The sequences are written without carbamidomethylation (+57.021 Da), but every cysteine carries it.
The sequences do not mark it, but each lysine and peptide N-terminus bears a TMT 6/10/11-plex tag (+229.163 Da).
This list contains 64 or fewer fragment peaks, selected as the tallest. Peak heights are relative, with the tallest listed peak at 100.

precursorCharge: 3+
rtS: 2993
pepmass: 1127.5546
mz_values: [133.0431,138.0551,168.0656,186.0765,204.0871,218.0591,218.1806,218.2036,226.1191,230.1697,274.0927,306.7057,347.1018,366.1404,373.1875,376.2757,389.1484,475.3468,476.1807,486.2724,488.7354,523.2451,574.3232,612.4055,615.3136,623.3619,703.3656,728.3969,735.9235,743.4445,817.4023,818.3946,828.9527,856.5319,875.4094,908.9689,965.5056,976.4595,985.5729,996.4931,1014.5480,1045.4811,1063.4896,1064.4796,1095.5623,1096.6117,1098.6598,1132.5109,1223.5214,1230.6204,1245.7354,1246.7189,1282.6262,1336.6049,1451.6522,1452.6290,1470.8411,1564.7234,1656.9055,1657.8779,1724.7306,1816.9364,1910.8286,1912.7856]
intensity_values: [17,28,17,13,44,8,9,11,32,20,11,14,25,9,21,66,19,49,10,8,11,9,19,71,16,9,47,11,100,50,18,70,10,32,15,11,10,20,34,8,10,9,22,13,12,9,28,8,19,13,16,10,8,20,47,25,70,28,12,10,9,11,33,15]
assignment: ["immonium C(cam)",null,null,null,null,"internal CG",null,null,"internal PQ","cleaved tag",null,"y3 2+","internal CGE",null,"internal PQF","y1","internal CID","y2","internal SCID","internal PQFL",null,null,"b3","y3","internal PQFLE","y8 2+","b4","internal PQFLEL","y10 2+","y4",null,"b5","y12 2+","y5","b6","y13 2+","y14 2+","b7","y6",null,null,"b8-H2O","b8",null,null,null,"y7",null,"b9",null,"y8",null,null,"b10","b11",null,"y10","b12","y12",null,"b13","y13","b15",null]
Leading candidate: ACIEN(deam)GTSCIDICGEPQFLELMHVK
Probability: 0.95
Modified residues: deamidation on N5
Theoretical neutral mass: 3379.6326 Da
Mass error: +2.8 ppm
Matched intensity: 78%
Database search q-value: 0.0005
Precursor neutral mass: 3379.642 Da
Order not fixed by the main ion series: A1-I3, G14-E15, P16-Q17

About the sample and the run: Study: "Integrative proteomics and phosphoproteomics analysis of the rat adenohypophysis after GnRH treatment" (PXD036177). The biological source of the sample is Rattus norvegicus. Experimental condition: material: adenohypophysis; multiplexed conditions: negative control and GnRH (gonadorelin) treated. For digestion, trypsin was used. Recorded with HCD fragmentation (instrument: Q Exactive HF).